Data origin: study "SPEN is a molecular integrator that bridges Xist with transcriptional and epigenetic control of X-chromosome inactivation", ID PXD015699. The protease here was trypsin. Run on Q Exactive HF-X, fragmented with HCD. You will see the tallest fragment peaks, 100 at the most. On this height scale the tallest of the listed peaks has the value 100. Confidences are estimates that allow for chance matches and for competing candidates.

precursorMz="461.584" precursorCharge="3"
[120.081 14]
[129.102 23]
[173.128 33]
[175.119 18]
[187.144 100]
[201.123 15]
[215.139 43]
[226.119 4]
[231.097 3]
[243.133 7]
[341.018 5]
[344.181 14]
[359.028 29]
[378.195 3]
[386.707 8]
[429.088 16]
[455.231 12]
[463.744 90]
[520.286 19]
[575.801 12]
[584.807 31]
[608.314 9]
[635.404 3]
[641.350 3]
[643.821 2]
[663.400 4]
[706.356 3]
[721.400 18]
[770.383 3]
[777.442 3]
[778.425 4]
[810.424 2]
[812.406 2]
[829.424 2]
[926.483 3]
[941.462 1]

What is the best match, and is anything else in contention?
TLELPGPSEAGRR
Certainty: 99%
Runners-up: none found

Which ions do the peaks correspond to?
187.144 a2
463.744 y9 2+
215.139 b2
584.807 y11 2+
520.286 y10 2+
175.119 y1
344.181 b3
575.801 y11-H2O 2+
455.231 y9-NH3 2+
386.707 y7 2+
243.133 int(LE)
641.350 y12 2+
926.483 y9
378.195 y7-NH3 2+
812.406 y8-NH3
829.424 y8

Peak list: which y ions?
y1, y7, y8, y9, y10, y11 and y12.